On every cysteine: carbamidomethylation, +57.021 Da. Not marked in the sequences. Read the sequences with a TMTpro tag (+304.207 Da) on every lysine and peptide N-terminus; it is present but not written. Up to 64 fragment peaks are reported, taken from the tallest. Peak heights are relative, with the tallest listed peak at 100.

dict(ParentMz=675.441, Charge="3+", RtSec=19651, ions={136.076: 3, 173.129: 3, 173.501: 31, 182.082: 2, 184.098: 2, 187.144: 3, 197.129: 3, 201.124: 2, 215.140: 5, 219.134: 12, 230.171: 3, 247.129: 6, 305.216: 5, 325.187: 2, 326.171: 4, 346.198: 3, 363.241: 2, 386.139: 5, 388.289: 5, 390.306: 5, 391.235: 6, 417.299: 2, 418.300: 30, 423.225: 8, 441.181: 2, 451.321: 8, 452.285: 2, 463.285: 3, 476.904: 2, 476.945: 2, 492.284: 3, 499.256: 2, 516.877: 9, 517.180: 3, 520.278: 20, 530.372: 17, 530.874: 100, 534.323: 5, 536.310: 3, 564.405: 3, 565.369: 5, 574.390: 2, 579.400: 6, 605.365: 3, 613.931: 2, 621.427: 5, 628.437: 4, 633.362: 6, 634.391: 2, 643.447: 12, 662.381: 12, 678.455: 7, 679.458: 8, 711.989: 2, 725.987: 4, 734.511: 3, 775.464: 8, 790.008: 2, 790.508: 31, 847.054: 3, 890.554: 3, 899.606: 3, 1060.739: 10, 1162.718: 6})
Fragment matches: 219.134 is y2, 418.300 is b1, 628.437 is b3, 1060.739 is b4, 530.874 is b4++, 579.400 is b5++, 725.987 is b8++, 790.508 is b9++, 847.054 is b10++, 201.124 is y2-H2O, 390.306 is a1, 187.144 is LT-CO internal, 197.129 is PV internal, 215.140 is LT internal, 326.171 is PVE internal, 391.235 is PPPV internal, 423.225 is PPVE internal, 520.278 is PPPVE internal, 536.310 is PPVEL internal, 633.362 is PPPVEL internal, 643.447 is PLK internal, 305.216 is tag ion
Assignment: IPLKPPPVELLTV
Reliability: 0.99
Not ruled out: none in contention
Calculated mass: 2023.2942 Da | Intensity explained: 58% | Backbone bonds with an ion: 8 of 12 | Protein: Nucleoporin NUP42 (Nup42, Q8CIC2) | Location: 408-420 | Organism: Mus musculus | Neutral mass: 2023.301 Da | Stretches of unproven order: P2-L3, P6-V8, T12-V13

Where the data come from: The sample comes from Mus musculus. The protease here was trypsin. Fragmentation by HCD; spectra measured on Orbitrap Fusion.